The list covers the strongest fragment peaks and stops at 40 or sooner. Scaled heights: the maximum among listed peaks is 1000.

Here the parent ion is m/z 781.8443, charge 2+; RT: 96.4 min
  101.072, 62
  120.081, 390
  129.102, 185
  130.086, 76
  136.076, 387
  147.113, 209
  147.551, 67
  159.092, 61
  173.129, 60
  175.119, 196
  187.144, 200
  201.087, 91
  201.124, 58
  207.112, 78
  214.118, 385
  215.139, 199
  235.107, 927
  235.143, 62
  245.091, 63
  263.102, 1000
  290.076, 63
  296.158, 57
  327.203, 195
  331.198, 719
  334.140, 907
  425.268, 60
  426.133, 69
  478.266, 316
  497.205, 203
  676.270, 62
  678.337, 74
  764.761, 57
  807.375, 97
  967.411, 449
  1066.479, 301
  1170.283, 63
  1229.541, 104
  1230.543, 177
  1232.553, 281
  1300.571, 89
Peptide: DFAYVC[Carbamidomethyl]EAEFPSK [0.99]
Precursor mass error: -1.2 ppm; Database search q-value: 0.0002; Taxon: Mus musculus; Measured neutral mass: 1561.674 Da; Stretches of unproven order: D1-F2, A8-E9, P11-S12
Fragment matches: 263.10: b2; 235.11: a2; 334.14: b3; 331.20: y3; 967.41: y8; 120.08: imm. F; 136.08: imm. Y; 478.27: y4; 1066.48: y9; 147.11: y1; 497.21: b4; 129.10: y1-H2O; 1229.54: y10; 807.38: y7; 201.09: internal-EA; 1300.57: y11; 130.09: y1-NH3; 678.34: y6; 245.09: b2-H2O; 290.08: internal-C[Carbamidomethyl]E

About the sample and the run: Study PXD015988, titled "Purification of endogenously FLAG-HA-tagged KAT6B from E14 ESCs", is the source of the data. Derived from Mus musculus. Proteolysis: trypsin. Measured on Orbitrap Fusion Lumos (HCD).